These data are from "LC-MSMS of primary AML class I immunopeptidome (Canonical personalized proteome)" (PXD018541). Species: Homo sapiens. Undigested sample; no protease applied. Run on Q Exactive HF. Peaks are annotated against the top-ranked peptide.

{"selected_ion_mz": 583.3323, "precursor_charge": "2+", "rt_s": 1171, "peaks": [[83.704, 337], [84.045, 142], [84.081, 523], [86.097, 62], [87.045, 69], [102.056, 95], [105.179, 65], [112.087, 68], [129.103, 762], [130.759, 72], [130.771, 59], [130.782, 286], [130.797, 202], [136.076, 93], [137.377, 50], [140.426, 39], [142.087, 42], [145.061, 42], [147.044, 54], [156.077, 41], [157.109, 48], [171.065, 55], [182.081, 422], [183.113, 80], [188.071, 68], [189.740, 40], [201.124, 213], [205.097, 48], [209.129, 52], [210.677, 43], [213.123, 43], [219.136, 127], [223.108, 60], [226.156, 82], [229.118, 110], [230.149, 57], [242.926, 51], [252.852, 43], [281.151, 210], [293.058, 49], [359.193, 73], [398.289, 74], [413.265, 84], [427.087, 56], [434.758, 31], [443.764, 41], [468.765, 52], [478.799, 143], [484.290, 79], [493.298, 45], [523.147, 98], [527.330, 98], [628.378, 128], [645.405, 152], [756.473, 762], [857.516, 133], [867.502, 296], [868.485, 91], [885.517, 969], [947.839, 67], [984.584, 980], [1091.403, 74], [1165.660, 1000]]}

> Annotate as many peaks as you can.
m/z 182.081: y1
m/z 281.151: y2
m/z 398.289: b3
m/z 527.330: b4
m/z 628.378: b5
m/z 756.473: b6
m/z 885.517: b7
m/z 984.584: b8
m/z 867.502: b7-H2O
m/z 868.485: b7-NH3
m/z 857.516: a7
m/z 1165.660: precursor
m/z 201.124: int. EV-CO
m/z 229.118: int. EV
m/z 230.149: int. TK
m/z 359.193: int. KET
m/z 84.045: imm. E-H2O
m/z 84.081: imm. K-NH3
m/z 86.097: imm. L/I
m/z 102.056: imm. E
m/z 112.087: imm. R-NH3
m/z 136.076: imm. Y

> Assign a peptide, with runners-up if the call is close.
{"RIKETKEVY": "confident, 99%"}

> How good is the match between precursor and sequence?
Against the calculated m/z of 583.3324, the error is -0.2 ppm.